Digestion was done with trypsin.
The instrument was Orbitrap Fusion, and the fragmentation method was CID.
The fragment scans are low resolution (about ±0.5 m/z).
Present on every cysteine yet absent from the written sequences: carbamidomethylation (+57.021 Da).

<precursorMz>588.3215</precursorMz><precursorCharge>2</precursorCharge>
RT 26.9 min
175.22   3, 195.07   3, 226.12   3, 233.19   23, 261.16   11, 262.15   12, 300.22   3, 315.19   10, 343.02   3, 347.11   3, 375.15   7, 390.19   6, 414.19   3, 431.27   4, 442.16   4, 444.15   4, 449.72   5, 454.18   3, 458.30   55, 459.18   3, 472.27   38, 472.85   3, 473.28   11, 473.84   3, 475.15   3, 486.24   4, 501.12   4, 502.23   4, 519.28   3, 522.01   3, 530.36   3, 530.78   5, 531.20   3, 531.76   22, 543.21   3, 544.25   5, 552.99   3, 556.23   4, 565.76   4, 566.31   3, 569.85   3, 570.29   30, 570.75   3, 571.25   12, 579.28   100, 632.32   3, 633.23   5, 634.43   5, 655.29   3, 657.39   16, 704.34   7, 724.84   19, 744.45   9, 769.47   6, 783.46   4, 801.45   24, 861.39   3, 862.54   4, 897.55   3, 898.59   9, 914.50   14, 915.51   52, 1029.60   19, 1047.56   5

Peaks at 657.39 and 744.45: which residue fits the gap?
Between the peaks lies a gap of 87.06, matching serine (S), for which the residue mass is 87.03.

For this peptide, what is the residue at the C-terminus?
Lysine, symbol K.

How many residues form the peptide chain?
It has 11 residues.

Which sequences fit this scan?
1) IFNGSGKPIDK	99%

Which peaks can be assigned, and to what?
579.28 is p-H2O(2+); 458.30 is y9(2+); 915.51 is y9; 472.27 is y4; 801.45 is y8 or b8; 233.19 is a2; 531.76 is y10(2+); 1029.60 is b10; 657.39 is y6; 914.50 is b9; 262.15 is y2; 261.16 is b2; 744.45 is y7; 704.34 is b7; 454.18 is y4-H2O; 414.19 is b4-H2O; 519.28 is b5; 347.11 is a3

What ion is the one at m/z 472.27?
m/z: 472.27 | Ion: y4 | Description: the last 4 residues (PIDK), charge 1+

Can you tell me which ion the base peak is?
That peak, m/z 579.28, is p-H2O(2+): the whole peptide after loss of water.

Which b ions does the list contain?
b2, b5, b7, b9 and b10.

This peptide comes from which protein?
Vacuolar proton pump subunit B (AB1Y20_020079, A0AB34JWJ6), residues 106 to 116.